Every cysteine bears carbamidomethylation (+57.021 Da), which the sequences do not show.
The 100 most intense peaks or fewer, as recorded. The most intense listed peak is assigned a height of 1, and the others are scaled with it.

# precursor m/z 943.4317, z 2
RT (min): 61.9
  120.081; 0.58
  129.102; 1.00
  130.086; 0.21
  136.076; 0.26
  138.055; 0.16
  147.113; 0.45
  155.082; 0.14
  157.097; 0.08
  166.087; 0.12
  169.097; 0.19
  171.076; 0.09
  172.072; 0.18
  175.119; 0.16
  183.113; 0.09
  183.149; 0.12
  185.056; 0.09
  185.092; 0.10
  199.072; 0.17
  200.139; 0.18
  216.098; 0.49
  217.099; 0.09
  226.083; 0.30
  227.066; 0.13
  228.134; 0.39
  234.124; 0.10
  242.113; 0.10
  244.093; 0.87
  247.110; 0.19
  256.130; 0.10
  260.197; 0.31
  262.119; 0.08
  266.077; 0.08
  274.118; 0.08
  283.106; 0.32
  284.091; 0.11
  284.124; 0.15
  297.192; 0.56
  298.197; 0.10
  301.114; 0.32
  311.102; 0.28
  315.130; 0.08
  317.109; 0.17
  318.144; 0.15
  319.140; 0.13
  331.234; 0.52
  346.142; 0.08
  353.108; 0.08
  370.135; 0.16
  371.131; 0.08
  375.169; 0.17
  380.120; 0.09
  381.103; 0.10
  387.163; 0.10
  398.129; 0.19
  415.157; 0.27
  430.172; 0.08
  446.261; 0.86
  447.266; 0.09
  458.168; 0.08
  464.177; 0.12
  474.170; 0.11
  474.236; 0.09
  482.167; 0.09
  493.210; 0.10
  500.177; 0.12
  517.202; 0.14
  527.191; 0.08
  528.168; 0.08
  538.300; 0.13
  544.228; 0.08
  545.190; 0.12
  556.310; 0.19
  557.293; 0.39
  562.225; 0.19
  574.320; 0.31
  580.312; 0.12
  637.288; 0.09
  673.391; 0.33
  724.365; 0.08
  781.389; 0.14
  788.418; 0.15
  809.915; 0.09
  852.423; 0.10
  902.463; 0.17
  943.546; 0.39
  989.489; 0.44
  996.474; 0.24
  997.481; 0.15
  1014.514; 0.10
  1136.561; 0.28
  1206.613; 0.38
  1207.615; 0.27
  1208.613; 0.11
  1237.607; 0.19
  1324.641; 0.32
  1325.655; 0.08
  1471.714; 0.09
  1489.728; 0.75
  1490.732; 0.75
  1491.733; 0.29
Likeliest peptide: NEGNFSTFSNDVQN[Deamidated]ALK (99%)
Elemental formula: C80H120N22O31 | Precursor mass error: -0.1 ppm | Matched intensity: 54% | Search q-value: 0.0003 | Protein: Outer membrane protein beta-barrel domain-containing protein (TDE_2673, Q73JA2) | Position in protein: 41-57 | Protein's organism: Treponema denticola | Precursor neutral mass: 1884.849 Da | Order not shown by the fragments: N1-E2
Ion assignments: 129.102 -> y1-H2O | 244.093 -> b2 | 446.261 -> y4 | 120.081 -> Imm-F | 331.234 -> y3 | 216.098 -> a2 | 147.113 -> y1 | 989.489 -> y9 | 228.134 -> internal VQ | 557.293 -> y5-NH3 | 673.391 -> y6 | 1324.641 -> y12 | 301.114 -> b3 | 283.106 -> b3-H2O | 574.320 -> y5 | 260.197 -> y2 | 226.083 -> b2-H2O | 1136.561 -> y10 | 415.157 -> b4 | 130.086 -> y1-NH3 | 398.129 -> b4-NH3 | 562.225 -> b5 | 1237.607 -> y11 | 200.139 -> internal VQ-CO | 172.072 -> internal GN | 317.109 -> internal SND | 902.463 -> y8 | 788.418 -> y7 | 227.066 -> b2-NH3 | 319.140 -> internal GNF | 464.177 -> internal FSND | 284.091 -> b3-NH3 | 234.124 -> internal NF-CO | 387.163 -> a4 | 447.266 -> y4 iso1 | 217.099 -> a2 iso1 | 1471.714 -> y13 | 262.119 -> internal NF | 1325.655 -> y12 iso1 | 315.130 -> internal QN[Deamidated]A

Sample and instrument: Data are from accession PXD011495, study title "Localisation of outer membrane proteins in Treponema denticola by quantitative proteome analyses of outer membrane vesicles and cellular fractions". The analysed material came from Treponema denticola ATCC 35405. Sample details: strain: ATCC 35405. The digesting enzyme was trypsin. Instrument: Q Exactive.